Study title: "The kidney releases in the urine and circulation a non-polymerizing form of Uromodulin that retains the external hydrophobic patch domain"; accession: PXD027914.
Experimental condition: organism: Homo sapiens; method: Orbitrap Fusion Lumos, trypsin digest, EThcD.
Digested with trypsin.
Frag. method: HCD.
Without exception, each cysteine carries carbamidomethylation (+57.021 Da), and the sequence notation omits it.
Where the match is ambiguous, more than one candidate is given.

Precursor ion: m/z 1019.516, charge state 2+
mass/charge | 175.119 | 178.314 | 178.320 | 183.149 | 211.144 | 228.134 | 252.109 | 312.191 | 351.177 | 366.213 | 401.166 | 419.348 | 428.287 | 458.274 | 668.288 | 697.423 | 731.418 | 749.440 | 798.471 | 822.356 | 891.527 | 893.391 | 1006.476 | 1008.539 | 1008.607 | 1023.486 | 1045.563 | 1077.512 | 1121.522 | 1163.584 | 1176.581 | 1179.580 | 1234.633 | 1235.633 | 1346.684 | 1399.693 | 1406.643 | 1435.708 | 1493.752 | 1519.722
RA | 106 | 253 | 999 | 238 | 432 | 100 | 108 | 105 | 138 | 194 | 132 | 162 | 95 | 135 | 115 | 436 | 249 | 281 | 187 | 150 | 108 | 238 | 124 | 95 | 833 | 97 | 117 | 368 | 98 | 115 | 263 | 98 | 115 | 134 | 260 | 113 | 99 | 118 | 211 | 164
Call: ITNSEFGLVALAWMDGGTR (prob. 0.90)
Modified residues: none | Theoretical neutral mass: 2036.9990 Da | Bond coverage: 8 of 18 | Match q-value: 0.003 | Order not shown by the fragments: I1-E5, G7-L8, W13-T18
Fragment matches:
mz,ion
175.119,y1
822.356,y7
893.391,y8
1006.476,y9
1077.512,y10
1176.581,y11
1346.684,y13
1493.752,y14